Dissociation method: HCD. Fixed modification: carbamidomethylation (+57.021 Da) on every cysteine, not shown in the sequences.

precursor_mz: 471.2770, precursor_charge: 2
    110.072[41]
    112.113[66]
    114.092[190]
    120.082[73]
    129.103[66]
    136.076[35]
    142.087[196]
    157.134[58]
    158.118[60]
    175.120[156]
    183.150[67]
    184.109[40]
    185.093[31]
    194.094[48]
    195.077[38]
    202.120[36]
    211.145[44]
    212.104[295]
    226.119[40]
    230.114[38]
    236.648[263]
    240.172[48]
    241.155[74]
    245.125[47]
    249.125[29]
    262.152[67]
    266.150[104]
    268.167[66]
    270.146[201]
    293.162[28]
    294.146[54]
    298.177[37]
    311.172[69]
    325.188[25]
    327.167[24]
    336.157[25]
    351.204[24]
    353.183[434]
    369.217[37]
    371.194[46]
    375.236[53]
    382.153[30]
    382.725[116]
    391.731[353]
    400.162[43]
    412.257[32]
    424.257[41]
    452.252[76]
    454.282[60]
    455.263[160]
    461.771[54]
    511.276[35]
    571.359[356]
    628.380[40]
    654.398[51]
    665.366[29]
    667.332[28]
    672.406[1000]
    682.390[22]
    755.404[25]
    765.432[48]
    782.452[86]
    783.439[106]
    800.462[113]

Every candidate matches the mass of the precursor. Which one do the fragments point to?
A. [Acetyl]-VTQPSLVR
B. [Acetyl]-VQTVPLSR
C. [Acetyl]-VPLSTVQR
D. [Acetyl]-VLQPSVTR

B

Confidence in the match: 0.99
Peak labels:
y6	672.41
b3-H2O	353.18
y5	571.36
y7-H2O^2+	391.73
QT-H2O internal	212.10
y4^2+	236.65
b2	270.15
b1	142.09
a1	114.09
y4-NH3	455.26
y1	175.12
y7	800.46
y7-NH3	783.44
y7-H2O	782.45
b4-H2O	452.25
y2	262.15
PL-CO internal	183.15
y4-H2O	454.28
y3	375.24
y6-H2O	654.40
y2-NH3	245.13
b3	371.19
PL internal	211.15
QT internal	230.11
TVP internal	298.18
QT-CO internal	202.12